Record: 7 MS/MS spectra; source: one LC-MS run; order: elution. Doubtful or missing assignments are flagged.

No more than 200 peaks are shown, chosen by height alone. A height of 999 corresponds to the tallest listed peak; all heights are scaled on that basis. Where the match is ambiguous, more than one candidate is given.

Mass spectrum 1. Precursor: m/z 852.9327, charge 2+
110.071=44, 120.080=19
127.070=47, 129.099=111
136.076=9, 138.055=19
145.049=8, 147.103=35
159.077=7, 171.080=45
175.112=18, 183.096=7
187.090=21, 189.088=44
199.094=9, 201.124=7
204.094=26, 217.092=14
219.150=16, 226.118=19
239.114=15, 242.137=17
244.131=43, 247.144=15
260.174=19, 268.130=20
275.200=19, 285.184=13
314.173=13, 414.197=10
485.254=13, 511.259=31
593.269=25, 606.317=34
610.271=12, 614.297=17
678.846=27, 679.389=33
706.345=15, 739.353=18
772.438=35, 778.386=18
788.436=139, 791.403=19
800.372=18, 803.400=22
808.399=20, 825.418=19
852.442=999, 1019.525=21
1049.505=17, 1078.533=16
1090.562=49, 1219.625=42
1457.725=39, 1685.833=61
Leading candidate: VFTHEADLSGVTGDKK isolated at M+1 - fairly confident
Elemental formula: C74H118N20O26
Fragment ions: 110.071 -> immonium H, 120.080 -> immonium F, 219.150 -> a2, 226.118 -> int(SGV-H2O), 244.131 -> int(SGV), 247.144 -> b2, 485.254 -> b4, 614.297 -> b5, 678.846 -> y13^2, 706.345 -> b14-H2O^2, 800.372 -> b7, 852.442 -> precursor^2, 1019.525 -> y10, 1090.562 -> y11, 1219.625 -> y12, 1457.725 -> y14

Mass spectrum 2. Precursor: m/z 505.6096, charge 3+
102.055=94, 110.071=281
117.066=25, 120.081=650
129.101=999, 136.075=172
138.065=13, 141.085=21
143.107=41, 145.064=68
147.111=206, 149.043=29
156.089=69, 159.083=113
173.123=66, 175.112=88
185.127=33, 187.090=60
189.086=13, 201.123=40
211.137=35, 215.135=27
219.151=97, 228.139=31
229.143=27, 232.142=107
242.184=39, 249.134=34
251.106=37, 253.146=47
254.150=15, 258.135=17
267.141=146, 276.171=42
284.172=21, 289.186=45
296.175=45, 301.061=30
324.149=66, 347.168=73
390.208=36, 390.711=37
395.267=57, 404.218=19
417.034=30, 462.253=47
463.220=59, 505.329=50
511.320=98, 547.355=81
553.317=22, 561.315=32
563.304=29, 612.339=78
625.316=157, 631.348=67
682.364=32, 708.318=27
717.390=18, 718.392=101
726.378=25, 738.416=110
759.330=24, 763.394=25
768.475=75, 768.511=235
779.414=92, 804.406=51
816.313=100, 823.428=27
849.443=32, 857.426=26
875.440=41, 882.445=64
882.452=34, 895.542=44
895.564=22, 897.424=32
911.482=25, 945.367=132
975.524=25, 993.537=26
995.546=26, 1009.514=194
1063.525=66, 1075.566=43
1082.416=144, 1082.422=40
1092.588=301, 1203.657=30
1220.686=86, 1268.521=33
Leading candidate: FFKPLNHVQDAAK - confident
Elemental formula: C71H107N19O18 | Precursor mass error: +1.9 ppm
Fragment ions: 110.071 -> immonium H, 120.081 -> immonium F, 147.111 -> y1, 201.123 -> y2-NH3, 289.186 -> y3, 404.218 -> y4, 462.253 -> int(PLNH), 631.348 -> y6, 882.445 -> y8, 995.546 -> y9, 1075.566 -> y10-NH3, 1092.588 -> y10, 1203.657 -> y11-NH3, 1220.686 -> y11

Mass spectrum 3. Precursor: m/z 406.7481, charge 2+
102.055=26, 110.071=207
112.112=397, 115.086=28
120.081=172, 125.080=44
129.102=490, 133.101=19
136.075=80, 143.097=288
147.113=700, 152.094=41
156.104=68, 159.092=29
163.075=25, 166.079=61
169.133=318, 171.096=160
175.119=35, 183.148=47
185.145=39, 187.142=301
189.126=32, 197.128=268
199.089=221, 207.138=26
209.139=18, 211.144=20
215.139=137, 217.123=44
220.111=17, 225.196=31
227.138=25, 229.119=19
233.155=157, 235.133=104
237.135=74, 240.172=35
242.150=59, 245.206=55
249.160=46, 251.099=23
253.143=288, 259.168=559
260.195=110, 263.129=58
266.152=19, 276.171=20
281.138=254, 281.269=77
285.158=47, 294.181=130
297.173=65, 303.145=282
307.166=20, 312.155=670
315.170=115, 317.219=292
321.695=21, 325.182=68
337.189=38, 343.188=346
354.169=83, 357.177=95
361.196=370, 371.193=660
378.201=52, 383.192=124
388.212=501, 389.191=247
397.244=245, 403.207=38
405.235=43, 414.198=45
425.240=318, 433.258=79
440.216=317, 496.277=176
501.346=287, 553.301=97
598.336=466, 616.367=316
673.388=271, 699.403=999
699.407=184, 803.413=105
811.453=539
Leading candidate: (+26)-IGDLAGIK - fairly confident
Precursor mass error: +1.6 ppm
Fragment ions: 112.112 -> a1, 129.102 -> y1-H2O, 147.113 -> y1, 169.133 -> a2, 197.128 -> b2, 242.150 -> int(LAG), 260.195 -> y2, 312.155 -> b3, 317.219 -> y3, 357.177 -> int(GDLA), 397.244 -> a4, 425.240 -> b4, 496.277 -> b5, 553.301 -> b6, 616.367 -> y6, 673.388 -> y7

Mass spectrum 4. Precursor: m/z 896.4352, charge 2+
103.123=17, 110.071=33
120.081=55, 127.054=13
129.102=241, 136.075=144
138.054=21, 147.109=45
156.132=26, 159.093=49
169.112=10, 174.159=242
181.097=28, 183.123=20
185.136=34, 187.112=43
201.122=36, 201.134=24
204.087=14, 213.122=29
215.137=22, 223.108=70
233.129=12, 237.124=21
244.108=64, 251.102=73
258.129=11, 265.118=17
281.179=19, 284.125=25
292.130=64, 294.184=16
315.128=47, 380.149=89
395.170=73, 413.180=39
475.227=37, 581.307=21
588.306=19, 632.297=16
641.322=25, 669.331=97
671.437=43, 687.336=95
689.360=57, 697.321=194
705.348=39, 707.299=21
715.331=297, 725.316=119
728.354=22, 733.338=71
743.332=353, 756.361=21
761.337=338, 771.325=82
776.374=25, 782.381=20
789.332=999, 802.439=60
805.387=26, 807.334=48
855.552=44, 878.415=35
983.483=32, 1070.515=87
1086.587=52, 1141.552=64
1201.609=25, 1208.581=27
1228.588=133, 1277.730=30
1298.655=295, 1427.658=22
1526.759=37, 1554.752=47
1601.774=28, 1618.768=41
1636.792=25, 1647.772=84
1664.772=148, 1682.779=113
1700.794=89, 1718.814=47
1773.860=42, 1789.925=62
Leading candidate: VTYQASASTDVSTWFK isolated at M+1 - fairly confident
Elemental formula: C81H119N19O27
Fragment ions: 120.081 -> immonium F, 129.102 -> y1-H2O, 136.075 -> immonium Y, 159.093 -> immonium W, 201.122 -> b2, 294.184 -> y2, 475.227 -> b4-NH3, 581.307 -> y4, 632.297 -> b6-H2O, 705.348 -> y13-H2O^2, 983.483 -> y8, 1070.515 -> y9, 1141.552 -> y10, 1228.588 -> y11, 1427.658 -> y13

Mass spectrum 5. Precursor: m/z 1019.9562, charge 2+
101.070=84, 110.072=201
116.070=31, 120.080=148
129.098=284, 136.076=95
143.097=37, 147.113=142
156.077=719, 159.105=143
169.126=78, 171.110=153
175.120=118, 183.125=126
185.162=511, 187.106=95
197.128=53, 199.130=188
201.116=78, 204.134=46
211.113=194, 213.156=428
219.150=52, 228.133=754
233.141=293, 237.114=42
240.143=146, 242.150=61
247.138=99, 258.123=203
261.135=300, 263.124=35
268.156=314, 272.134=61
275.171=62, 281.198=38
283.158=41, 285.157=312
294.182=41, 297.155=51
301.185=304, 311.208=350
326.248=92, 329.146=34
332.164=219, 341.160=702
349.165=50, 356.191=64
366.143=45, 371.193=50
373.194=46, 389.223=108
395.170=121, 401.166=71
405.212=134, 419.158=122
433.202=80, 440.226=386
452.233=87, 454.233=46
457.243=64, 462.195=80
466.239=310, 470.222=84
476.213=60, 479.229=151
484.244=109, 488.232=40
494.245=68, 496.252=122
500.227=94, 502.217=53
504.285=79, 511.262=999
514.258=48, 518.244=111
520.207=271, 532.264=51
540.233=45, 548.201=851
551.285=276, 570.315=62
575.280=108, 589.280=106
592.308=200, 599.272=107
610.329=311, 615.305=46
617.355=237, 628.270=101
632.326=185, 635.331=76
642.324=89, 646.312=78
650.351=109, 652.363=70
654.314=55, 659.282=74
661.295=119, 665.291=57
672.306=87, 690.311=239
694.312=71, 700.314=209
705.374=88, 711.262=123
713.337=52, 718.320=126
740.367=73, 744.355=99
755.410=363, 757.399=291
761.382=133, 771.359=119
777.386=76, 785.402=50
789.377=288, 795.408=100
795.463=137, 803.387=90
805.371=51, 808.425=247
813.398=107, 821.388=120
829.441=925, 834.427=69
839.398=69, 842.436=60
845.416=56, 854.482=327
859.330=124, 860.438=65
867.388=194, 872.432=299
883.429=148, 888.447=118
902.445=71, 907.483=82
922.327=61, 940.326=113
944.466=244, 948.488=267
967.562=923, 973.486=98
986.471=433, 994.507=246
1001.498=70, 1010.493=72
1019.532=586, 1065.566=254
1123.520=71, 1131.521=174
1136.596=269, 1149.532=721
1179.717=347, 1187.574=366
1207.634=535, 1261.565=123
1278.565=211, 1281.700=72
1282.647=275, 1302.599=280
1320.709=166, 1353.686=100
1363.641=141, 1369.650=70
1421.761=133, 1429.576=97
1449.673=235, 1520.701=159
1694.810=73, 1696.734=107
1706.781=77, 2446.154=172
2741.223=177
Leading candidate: M(ox)LAGEAFDGWDPDLVTER isolated at M+1 - fairly confident
Elemental formula: C89H132N22O31S
Fragment ions: 120.080 -> immonium F, 175.120 -> y1, 197.128 -> b2-CH4SO, 332.164 -> b3, 405.212 -> y3, 454.233 -> b5-CH4SO, 500.227 -> b5-H2O, 504.285 -> y4, 617.355 -> y5, 718.320 -> b7-H2O, 829.441 -> y7, 944.466 -> y8, 1187.574 -> y10, 1302.599 -> y11, 1449.673 -> y12, 1520.701 -> y13, 1706.781 -> y15

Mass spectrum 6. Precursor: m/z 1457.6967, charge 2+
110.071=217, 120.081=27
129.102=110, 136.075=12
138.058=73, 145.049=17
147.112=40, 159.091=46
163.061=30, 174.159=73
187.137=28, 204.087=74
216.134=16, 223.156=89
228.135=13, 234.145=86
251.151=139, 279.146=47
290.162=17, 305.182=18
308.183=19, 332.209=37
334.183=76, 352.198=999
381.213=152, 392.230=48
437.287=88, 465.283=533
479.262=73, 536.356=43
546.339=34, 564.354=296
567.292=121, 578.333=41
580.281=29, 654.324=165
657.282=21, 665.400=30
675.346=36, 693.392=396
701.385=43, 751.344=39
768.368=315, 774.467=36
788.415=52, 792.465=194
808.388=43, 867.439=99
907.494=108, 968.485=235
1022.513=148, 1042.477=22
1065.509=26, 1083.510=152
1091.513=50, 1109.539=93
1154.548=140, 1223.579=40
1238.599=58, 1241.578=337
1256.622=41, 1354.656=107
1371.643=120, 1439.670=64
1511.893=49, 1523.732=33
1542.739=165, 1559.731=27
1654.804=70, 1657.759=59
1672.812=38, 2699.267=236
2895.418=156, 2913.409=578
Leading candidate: TIHIVEVDDSFDSTISADTVNSWFSK isolated at M+1 - confident
Elemental formula: C129H193N31O46
Fragment ions: 110.071 -> immonium H, 120.081 -> immonium F, 129.102 -> y1-H2O, 147.112 -> y1, 159.091 -> immonium W, 216.134 -> y2-H2O, 223.156 -> int(IH-CO), 234.145 -> y2, 251.151 -> int(IH), 334.183 -> b3-H2O, 352.198 -> b3, 381.213 -> y3, 437.287 -> a4, 465.283 -> b4, 479.262 -> int(HIVE), 536.356 -> a5, 546.339 -> b5-H2O, 564.354 -> b5, 567.292 -> y4, 654.324 -> y5, 665.400 -> a6, 693.392 -> b6, 751.344 -> y6-NH3, 768.368 -> y6, 792.465 -> b7, 867.439 -> y7, 907.494 -> b8, 968.485 -> y8, 1022.513 -> b9, 1065.509 -> y9-H2O, 1083.510 -> y9, 1109.539 -> b10, 1154.548 -> y10, 1223.579 -> y11-H2O, 1238.599 -> b11-H2O, 1241.578 -> y11, 1256.622 -> b11, 1354.656 -> y12, 1371.643 -> b12, 1542.739 -> y14, 1559.731 -> b14, 1654.804 -> b15-H2O, 1657.759 -> y15, 1672.812 -> b15, 2699.267 -> y24

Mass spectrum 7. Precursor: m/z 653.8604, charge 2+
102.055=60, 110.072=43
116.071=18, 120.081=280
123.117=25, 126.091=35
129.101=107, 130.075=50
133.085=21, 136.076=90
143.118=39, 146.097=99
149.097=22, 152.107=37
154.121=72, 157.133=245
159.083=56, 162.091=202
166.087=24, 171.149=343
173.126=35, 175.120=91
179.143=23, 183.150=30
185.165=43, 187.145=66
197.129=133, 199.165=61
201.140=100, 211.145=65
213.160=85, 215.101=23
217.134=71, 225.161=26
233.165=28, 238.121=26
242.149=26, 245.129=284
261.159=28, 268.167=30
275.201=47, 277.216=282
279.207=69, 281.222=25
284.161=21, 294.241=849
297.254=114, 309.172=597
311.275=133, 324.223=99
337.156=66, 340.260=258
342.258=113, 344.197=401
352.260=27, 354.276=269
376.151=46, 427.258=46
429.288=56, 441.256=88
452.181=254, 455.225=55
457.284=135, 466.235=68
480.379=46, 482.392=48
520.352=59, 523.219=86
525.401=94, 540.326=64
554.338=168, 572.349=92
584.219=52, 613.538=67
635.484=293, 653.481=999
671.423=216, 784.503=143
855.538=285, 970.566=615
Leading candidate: (+26)-FYDAIVNALVR - leaning
Fragment ions: 120.081 -> immonium F, 136.076 -> immonium Y, 146.097 -> a1, 175.120 -> y1, 337.156 -> b2, 452.181 -> b3, 523.219 -> b4, 572.349 -> y5, 671.423 -> y6, 784.503 -> y7, 855.538 -> y8, 970.566 -> y9

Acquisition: The enzyme used for digestion was trypsin.